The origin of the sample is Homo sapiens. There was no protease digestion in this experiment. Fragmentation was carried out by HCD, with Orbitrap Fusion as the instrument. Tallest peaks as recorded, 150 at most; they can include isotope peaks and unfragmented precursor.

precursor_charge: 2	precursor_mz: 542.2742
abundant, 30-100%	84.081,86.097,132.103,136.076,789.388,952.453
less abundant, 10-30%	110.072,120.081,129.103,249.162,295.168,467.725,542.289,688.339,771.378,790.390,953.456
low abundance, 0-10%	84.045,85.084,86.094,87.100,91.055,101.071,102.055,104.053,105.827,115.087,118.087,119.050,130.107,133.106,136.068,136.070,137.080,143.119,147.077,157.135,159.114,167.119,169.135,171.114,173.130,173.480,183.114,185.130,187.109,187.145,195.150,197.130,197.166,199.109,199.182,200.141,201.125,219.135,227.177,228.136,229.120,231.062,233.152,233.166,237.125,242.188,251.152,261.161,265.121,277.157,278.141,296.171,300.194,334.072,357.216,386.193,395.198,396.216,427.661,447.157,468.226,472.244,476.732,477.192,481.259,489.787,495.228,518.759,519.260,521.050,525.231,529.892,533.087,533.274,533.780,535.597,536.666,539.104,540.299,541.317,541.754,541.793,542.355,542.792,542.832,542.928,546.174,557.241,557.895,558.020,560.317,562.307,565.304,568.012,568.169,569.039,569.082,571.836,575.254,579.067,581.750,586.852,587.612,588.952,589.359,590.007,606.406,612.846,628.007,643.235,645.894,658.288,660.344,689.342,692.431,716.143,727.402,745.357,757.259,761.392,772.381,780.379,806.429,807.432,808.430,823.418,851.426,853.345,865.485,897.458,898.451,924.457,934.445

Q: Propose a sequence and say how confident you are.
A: KLDDCITYI 99%

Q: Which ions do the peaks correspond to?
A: y1 at 132.103 | y2 at 295.168 | y3 at 396.216 | b2 at 242.188 | b3 at 357.216 | b4 at 472.244 | b5 at 575.254 | b6 at 688.339 | b7 at 789.388 | b7(2+) at 395.198 | b8 at 952.453 | b8(2+) at 476.732 | y2-H2O at 277.157 | b5-H2O at 557.241 | b7-H2O at 771.378 | b7-H2O(2+) at 386.193 | b8-H2O at 934.445 | b8-H2O(2+) at 467.725 | a6 at 660.344 | a7 at 761.392 | a8 at 924.457 | precursor-H2O(2+) at 533.274 | int(LD-CO) at 201.125 | int(LD) at 229.120 | int(DD) at 231.062 | int(TY-CO) at 237.125 | int(TY) at 265.121 | int(DDC) at 334.072 | int(LDDC) at 447.157 | imm. K-NH3 at 84.081 | imm. L/I at 86.097 | imm. Y at 136.076 | imm. K-NH3+i at 85.084 | imm. L/I+i at 87.100 | y1+i at 133.106 | imm. Y+i at 137.080 | y2+i at 296.171 | b8-H2O(2+)+i at 468.226 | precursor-H2O(2+)+i at 533.780 | b6+i at 689.342 | b7-H2O+i at 772.381 | b7+i at 790.390 | b8+i at 953.456

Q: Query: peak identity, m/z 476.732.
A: m/z 476.732 represents b8(2+), namely the first 8 residues (KLDDCITY), charge 2+.